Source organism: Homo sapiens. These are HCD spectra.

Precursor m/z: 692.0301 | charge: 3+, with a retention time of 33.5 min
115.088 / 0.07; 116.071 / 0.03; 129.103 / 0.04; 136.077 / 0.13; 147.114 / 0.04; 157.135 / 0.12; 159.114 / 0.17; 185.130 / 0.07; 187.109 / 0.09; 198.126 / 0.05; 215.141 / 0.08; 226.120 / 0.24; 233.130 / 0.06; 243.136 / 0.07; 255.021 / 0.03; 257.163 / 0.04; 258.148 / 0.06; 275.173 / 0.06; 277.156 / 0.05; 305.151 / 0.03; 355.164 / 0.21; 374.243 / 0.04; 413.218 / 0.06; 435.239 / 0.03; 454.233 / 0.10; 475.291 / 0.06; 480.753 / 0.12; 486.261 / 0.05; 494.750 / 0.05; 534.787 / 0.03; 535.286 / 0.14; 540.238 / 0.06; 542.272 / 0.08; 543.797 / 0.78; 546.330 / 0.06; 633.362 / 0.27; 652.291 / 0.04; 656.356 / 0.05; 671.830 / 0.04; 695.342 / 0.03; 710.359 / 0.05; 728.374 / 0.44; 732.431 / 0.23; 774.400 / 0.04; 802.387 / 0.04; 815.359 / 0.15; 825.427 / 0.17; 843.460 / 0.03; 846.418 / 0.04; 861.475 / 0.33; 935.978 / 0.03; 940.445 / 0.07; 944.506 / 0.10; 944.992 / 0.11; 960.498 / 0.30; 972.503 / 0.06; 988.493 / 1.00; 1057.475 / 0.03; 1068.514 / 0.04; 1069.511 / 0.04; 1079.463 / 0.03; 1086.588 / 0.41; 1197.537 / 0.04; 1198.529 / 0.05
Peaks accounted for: 147.114 -> y1 +K; 275.173 -> y2 +Q; 374.243 -> y3 +V; 475.291 -> y4 +T; 546.330 -> y5 +A; 633.362 -> y6 +S; 732.431 -> y7 +V; 861.475 -> y8 +E; 1086.588 -> y10 +PQ; 543.797 -> y10^2; 187.109 -> b2 +SV; 728.374 -> b7; 825.427 -> b8 +P; 413.218 -> b8^2; 988.493 -> b9 +Y; 494.750 -> b9^2; 671.830 -> b12^2 +PQE; 129.103 -> y1-H2O; 257.163 -> y2-H2O; 258.148 -> y2-NH3; 843.460 -> y8-H2O; 972.503 -> y9-NH3; 486.261 -> y9-H2O^2; 534.787 -> y10-H2O^2; 535.286 -> y10-NH3^2; 935.978 -> y17-NH3^2; 710.359 -> b7-H2O; 1068.514 -> b10-NH3; 159.114 -> a2; 960.498 -> a9; 198.126 -> PQ-CO internal; 226.120 -> PQ internal; 355.164 -> PQE internal; 454.233 -> PQEV internal; 136.077 -> immonium Y; 1069.511 -> b10-NH3+i
Candidates:
  SVVNRGDPYPQEVSATVQK - very high, 99%
Modified residues: none
Monoisotopic mass: 2073.0491 Da
Precursor error: +9.3 ppm
Share of listed intensity explained: 78%
Bond coverage: 12 of 18
Species: Homo sapiens